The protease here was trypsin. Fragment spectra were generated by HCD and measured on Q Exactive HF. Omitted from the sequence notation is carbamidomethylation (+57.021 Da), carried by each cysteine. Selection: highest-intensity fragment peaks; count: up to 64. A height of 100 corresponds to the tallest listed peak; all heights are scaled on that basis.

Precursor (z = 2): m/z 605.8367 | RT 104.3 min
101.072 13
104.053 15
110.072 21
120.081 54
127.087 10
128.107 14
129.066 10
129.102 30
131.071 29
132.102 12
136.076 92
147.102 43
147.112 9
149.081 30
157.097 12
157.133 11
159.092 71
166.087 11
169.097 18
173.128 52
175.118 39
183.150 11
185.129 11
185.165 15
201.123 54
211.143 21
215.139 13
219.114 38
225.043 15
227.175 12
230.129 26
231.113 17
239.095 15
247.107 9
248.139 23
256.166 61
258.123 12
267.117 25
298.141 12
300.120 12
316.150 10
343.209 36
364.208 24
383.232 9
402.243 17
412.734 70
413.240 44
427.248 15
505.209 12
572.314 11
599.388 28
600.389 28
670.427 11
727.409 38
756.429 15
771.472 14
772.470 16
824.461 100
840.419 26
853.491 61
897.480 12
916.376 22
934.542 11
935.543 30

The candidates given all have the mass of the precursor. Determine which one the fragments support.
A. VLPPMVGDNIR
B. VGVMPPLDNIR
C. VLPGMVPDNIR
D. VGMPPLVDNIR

Candidate B. Matching b and y ions: 2 for A, 8 for B, 2 for C and 3 for D.

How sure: firm
What each peak is: 104.05 [M immonium], 129.10 [a2], 157.10 [b2], 175.12 [y1], 256.17 [b3], 364.21 [y6^2], 402.24 [y3], 412.73 [y7^2], 727.41 [y6], 824.46 [y7]